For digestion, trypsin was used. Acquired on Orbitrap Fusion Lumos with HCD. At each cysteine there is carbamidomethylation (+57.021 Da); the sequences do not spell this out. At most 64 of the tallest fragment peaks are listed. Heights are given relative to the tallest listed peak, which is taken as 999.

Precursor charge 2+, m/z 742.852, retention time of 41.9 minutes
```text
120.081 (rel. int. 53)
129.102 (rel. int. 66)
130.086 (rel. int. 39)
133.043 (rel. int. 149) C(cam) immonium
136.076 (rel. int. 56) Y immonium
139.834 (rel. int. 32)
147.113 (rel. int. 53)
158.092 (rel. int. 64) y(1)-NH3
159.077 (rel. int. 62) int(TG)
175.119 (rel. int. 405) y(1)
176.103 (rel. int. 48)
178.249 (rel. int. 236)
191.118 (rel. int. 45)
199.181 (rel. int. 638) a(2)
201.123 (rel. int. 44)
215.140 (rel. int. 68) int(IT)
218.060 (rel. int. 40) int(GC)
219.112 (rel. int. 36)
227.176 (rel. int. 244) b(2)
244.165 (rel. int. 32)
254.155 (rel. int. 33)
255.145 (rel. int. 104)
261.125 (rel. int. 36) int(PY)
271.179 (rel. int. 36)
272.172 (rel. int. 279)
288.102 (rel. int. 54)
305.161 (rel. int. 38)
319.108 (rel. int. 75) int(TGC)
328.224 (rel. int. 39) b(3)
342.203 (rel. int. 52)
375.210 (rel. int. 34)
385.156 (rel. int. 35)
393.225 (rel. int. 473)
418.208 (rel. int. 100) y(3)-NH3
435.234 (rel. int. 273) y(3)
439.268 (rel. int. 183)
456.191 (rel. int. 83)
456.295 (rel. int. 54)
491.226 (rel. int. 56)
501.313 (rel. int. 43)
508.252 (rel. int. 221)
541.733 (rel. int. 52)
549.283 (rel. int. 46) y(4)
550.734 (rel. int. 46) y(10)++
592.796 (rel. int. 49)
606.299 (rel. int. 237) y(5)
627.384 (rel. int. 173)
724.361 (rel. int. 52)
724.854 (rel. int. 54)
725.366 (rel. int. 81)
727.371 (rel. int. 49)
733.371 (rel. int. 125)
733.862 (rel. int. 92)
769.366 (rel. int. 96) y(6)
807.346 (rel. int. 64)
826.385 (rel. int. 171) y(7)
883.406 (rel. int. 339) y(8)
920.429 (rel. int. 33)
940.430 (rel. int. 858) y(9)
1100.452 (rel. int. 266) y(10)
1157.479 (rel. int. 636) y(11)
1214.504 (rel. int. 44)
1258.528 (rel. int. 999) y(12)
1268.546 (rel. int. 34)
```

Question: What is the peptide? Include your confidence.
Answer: LITGCGGGYGNPYR, 98%

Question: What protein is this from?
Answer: 5-oxoprolinase (ATP-hydrolyzing) (Moth_1966, Q2RH25), residues 527 to 540 (not unique: other genes encoding it, 1).